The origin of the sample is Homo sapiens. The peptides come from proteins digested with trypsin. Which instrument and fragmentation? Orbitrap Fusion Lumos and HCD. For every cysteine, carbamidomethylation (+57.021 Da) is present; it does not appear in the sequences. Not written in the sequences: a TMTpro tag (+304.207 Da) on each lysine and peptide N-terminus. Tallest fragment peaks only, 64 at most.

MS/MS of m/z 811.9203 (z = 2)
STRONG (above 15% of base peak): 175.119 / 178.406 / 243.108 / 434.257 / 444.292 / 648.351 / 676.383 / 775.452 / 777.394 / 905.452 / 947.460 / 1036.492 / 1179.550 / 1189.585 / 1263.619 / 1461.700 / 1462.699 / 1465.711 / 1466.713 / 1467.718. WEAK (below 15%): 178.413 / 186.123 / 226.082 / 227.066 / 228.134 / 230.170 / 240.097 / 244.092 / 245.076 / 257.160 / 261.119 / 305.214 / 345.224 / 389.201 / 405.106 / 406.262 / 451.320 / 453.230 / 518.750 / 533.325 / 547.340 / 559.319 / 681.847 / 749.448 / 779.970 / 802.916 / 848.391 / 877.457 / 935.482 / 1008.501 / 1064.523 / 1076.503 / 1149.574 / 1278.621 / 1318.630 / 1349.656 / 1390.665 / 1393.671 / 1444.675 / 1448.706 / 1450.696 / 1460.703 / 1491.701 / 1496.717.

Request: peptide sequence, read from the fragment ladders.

A neutral mass of 1621.826 Da follows from the precursor at m/z 811.9203 with charge 2+.

Reading from the C-terminal end, the y series starts at water plus a proton (19.018):
y1 175.119: +156.101 = R
y3 345.224: +170.105 = a gap consistent with A + V, or G + L/I
y4 444.292: +99.068 = V
y5 559.319: +115.027 = D
y7 848.391: +289.072 = a gap consistent with C(+57.02) + E
y8 947.460: +99.069 = V
y9 1076.503: +129.043 = E
y10 1189.585: +113.082 = L/I
Delta (MH+ - last y): 433.25 = E with the terminal +304.21

From a start of one proton (1.007), the b ions read from the N-terminal end:
b1 434.257: +433.250 = E with the terminal +304.21
b2 547.340: +113.083 = L/I
b3 676.383: +129.043 = E
b4 775.452: +99.069 = V
b5 935.482: +160.030 = C(+57.02)
b6 1064.523: +129.041 = E
b7 1179.550: +115.027 = D
b8 1278.621: +99.071 = V
b9 1349.656: +71.035 = A
Mass difference, last b ion to MH+ minus H2O: 255.17 = a gap consistent with R + V

From b 1349.656, y 175.119 and the neutral mass: 99.07 = V

The peptide assignment is ELEVCEDVAVR, for which the calculated mass is 1621.831 Da. Telling L from I takes more than these masses.

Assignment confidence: near certain, 99%
Annotation: 175.12 y1; 257.16 y2-17; 305.21 cleaved tag; 345.22 y3; 405.11 internal CED; 406.26 a1; 434.26 b1; 444.29 y4; 547.34 b2; 559.32 y5; 676.38 b3; 775.45 b4; 802.92 prec-18^2; 848.39 y7; 935.48 b5; 947.46 y8; 1064.52 b6; 1076.50 y9; 1179.55 b7; 1189.59 y10; 1278.62 b8; 1349.66 b9